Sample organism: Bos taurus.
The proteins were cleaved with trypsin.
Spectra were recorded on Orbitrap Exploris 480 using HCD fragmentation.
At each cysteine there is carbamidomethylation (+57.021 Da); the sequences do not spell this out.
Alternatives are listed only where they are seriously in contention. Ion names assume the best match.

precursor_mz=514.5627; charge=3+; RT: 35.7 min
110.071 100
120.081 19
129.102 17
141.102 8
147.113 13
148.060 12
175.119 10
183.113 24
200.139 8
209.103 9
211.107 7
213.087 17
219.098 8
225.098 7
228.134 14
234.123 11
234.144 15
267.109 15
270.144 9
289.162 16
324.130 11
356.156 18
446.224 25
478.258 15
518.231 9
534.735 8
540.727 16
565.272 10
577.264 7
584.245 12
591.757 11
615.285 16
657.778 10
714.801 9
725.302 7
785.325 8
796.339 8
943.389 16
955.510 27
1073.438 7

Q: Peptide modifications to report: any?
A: No, nothing to report.

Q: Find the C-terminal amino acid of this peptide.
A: Glutamate, i.e. E.

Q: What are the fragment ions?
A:
148.060 → y1
219.098 → y2
356.156 → y3
785.325 → y6
943.389 → y8
540.727 → y9^2
584.245 → y10^2
657.778 → y11^2
714.801 → y12^2
228.134 → b2
211.107 → b2-NH3
200.139 → a2
209.103 → internal-HA
225.098 → internal-SH
267.109 → internal-HE
110.071 → H immonium
120.081 → F immonium

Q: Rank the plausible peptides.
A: LNFSHGTHEYHAE
P(correct): 0.99

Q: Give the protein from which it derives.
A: Pyruvate kinase (PKM2, Q3ZC87), residues 108 to 120 (shared; other genes: 1).